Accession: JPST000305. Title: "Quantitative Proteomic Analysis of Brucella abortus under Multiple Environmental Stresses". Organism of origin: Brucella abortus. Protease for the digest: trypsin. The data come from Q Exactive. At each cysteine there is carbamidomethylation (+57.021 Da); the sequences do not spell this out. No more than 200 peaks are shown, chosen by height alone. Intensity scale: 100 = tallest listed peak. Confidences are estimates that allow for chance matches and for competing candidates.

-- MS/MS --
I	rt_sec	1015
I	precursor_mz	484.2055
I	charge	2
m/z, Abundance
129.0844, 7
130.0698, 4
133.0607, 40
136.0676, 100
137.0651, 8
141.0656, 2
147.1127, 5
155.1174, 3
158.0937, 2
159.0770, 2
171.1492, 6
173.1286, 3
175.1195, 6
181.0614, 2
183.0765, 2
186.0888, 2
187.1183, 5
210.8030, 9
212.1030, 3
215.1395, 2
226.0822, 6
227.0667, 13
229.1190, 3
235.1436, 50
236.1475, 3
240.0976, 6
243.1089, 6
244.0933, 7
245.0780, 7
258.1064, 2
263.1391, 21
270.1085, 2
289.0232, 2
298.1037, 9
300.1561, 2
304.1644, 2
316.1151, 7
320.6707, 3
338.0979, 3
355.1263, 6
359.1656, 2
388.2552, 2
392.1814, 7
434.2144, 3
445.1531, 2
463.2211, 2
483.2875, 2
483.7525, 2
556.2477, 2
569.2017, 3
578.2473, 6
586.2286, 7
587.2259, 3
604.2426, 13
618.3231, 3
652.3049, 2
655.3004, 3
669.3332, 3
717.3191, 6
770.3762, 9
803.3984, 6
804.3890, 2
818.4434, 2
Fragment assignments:
133.06  y_1
263.14  b_2
392.18  b_3
463.22  b_4
578.25  b_5
243.11  y_2-H2O
244.09  y_2-NH3
235.14  a_2
298.10  internal EAD-H2O
300.16  internal VEA
316.12  internal EAD
445.15  internal EADE
236.15  a_2 isotope
Possible identities: {"YVEADEQN": "95%"}
Calculated mass: 966.3931 Da | Error: +3.5 ppm | Backbone bonds with an ion: 5 of 7 | Neutral mass: 966.396 Da